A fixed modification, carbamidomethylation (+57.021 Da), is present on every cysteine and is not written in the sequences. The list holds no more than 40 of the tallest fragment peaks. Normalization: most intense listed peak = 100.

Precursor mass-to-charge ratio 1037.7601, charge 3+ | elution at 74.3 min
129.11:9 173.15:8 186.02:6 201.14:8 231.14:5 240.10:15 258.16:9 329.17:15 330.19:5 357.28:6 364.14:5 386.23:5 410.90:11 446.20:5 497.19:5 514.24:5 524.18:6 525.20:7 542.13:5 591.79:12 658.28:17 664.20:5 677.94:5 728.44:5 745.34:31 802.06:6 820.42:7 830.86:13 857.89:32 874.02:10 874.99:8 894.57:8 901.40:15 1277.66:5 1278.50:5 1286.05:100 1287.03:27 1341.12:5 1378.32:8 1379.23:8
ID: LSGVGQPYCECNSGFTGDSCDREISCR - 90%
Modified residues: only the fixed ones
Calculated monoisotopic mass: 3110.2587 Da
Error: -0.1 ppm
Backbone bonds with an ion: 11 of 26
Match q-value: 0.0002
Protein match: Slit homolog 2 protein (Slit2, Q9R1B9)
Residues: 1420-1446
Order not fixed by the main ion series: L1-S2, G5-Q6, P7-N12, S13-G14, G17-D18, S19-D21, E23-R27
Fragment matches: {"240.10": "b3-H2O", "329.17": "a4", "591.79": "y9^2+", "410.90": "y6^2+", "874.02": "y15^2+", "258.16": "b3", "201.14": "b2", "173.15": "a2", "1378.32": "y23^2+", "525.20": "b6-NH3", "820.42": "y6", "524.18": "b6-H2O", "357.28": "b4", "802.06": "y13^2+", "542.13": "b6", "728.44": "y12^2+", "677.94": "y11^2+", "514.24": "a6", "664.20": "y5", "386.23": "a5"}

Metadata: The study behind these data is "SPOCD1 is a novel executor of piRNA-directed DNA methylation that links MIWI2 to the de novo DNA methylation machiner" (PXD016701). This one is from Mus musculus. The study asks how the piRNA-guided protein MIWI2 directs de novo DNA methylation of young transposable elements in male foetal germ cells. Anti-HA affinity purifications from foetal testes of mice carrying HA-tagged SPOCD1 were compared with the same purification from wild-type testes to find SPOCD1-associated proteins, with lysates treated with benzonase. Sample details: material: foetal testis; time: embryonic day 16.5; genotype: Spocd1 HA-tagged (Spocd1HA/+); treatment: benzonase; extract: anti-HA immunoprecipitation. The proteins were cleaved with trypsin. The spectra come from Orbitrap Fusion Lumos, and fragmentation was by HCD. Low-resolution MS/MS; allow 0.5 m/z on fragment masses.